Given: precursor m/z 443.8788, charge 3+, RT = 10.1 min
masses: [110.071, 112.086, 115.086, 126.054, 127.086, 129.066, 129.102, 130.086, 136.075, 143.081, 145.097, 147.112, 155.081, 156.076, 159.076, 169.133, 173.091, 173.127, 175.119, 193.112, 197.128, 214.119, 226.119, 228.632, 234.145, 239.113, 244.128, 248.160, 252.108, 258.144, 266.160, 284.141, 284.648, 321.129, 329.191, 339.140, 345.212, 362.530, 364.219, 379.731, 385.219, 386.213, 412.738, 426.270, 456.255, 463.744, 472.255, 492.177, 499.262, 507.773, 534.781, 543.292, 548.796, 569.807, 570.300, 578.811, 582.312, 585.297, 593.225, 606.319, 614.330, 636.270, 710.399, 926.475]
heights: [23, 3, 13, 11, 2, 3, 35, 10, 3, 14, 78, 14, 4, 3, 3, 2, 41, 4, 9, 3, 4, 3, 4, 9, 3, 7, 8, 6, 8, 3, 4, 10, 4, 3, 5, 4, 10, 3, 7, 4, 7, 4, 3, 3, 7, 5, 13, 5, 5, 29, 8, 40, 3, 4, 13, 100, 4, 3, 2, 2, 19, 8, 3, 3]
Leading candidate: NSLKEDHEETK (prob. 60%)
Observed mass: 1328.615 Da
What each peak is:
y1 147.112
y2 248.160
y1-H2O 129.102
y1-NH3 130.086
imm H 110.071

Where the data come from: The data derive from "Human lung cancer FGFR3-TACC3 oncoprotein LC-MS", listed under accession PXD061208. Biological source: Homo sapiens. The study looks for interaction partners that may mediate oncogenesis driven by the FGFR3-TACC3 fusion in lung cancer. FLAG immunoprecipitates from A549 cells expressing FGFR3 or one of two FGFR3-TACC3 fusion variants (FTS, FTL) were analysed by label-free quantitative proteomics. Sample details: strain: A549; material: cell lysate immunoprecipitate; genotype: FGFR3 overexpression; extract: anti-FLAG immunoprecipitation. Protein digestion was performed with trypsin. For these measurements the instrument was Orbitrap Exploris 480 and fragmentation was done by HCD.